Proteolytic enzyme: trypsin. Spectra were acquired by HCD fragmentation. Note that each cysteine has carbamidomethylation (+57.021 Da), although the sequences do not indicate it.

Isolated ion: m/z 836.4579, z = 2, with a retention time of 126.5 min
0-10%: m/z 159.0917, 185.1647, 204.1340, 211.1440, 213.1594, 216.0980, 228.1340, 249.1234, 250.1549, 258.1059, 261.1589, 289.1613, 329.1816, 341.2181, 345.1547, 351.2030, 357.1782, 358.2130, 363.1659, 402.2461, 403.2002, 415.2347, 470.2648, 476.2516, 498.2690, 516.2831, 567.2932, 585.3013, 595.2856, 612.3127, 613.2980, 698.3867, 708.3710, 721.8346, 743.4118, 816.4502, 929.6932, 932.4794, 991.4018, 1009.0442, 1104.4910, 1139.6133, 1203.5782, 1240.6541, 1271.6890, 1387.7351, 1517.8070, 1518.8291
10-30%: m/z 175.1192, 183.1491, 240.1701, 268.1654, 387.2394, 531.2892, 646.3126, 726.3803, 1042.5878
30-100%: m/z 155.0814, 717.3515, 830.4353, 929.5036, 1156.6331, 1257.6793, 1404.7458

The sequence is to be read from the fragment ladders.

Precursor neutral mass is 1670.901 Da (m/z 836.4579, charge state 2+).

For the y series, read from the C-terminus and start from water plus a proton (19.018):
y1 175.1192: +156.1014 = R
y2 289.1613: +114.0421 = N
y3 402.2461: +113.0848 = L/I
y4 531.2892: +129.0431 = E
y5 646.3126: +115.0234 = D
y6 717.3515: +71.0389 = A
y7 830.4353: +113.0838 = L/I
y8 929.5036: +99.0683 = V
y9 1042.5878: +113.0842 = L/I
y10 1156.6331: +114.0453 = N
y11 1257.6793: +101.0462 = T
y12 1404.7458: +147.0665 = F
Delta mass, final y ion to intact peptide (MH+): 267.16 = an open gap

The b series goes from the N-terminus, and its starting value is a proton (1.007):
b2 155.0814: +154.0741 = a gap that fits G + P (order open)
b3 268.1654: +113.0840 = L/I
b4 415.2347: +147.0693 = F
b5 516.2831: +101.0484 = T
b7 743.4118: +227.1287 = a gap that fits A + R, or L/I + N, or Q + V (order open)

Reading, N- to C-terminus: <154.0741>LFTNLVLADELNR (unresolved stretches are given as masses). L stands for leucine or isoleucine, which have the same mass.

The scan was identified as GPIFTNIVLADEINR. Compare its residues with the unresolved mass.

- GP: calculated 154.074, observed 154.0741
The whole peptide comes to 1670.899 Da, against 1670.901 measured.

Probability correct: 99%
Assignments:
155.0814,b2
175.1192,y1
183.1491,int PI-CO
185.1647,int IV-CO
211.1440,int PI
213.1594,int IV
216.0980,int TN
228.1340,int NI
240.1701,a3
249.1234,int FT
250.1549,b3-H2O
261.1589,int IF
268.1654,b3
289.1613,y2
329.1816,int TNI
345.1547,int FTN-H2O
357.1782,int EIN
358.2130,int PIF
363.1659,int FTN
387.2394,a4
402.2461,y3
415.2347,b4
476.2516,int IFTN
498.2690,b5-H2O
516.2831,b5
531.2892,y4
612.3127,b6-H2O
613.2980,b6-NH3
646.3126,y5
717.3515,y6
726.3803,b7-NH3
743.4118,b7
830.4353,y7
929.5036,y8
1042.5878,y9
1139.6133,y10-NH3
1156.6331,y10
1240.6541,y11-NH3
1257.6793,y11
1404.7458,y12